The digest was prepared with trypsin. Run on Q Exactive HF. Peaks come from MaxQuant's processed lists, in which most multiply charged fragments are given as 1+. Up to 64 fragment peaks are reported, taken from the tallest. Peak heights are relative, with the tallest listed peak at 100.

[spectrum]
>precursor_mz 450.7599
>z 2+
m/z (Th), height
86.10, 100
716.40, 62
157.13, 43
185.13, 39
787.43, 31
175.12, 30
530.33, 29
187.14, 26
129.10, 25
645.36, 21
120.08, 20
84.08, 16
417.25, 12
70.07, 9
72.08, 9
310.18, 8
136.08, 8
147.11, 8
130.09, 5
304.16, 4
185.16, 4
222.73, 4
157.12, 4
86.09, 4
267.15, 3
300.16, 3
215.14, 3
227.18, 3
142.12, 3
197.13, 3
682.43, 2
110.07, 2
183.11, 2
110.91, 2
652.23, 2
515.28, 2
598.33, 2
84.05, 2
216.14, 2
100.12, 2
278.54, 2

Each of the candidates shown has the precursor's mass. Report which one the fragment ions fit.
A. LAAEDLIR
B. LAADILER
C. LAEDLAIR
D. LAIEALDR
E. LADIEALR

Result: B, LAADILER.

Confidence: confident
Fragment matches:
y1 175.12
y2 304.16
y3 417.25
y4 530.33
y5 645.36
y6 716.40
y7 787.43
b2 185.13
a2 157.13
int IL 227.18
int ADI 300.16
immonium E-H2O 84.05
immonium L/I 86.10